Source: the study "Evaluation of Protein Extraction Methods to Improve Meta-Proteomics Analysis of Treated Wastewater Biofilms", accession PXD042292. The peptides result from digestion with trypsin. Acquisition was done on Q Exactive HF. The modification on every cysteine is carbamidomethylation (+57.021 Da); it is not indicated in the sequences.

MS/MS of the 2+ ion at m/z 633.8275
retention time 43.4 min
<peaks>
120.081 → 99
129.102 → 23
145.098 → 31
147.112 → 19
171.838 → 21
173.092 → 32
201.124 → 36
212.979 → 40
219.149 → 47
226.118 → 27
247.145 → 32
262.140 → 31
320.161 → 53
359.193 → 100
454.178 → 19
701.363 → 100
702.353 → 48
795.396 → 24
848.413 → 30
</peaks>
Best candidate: TAFVFPGQGSQK [fairly confident]
Molecular formula: C58H87N15O17 | Intensity explained: 63% | Bond coverage: 5 of 11 | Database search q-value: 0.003 | Taxon: Acinetobacter junii
Peak labels:
mz,ion
120.081,immonium F
129.102,y1-H2O
145.098,a2
147.112,y1
173.092,b2
219.149,int(FV-CO)
247.145,int(FV)
320.161,b3
701.363,y7
702.353,b7-H2O
848.413,b8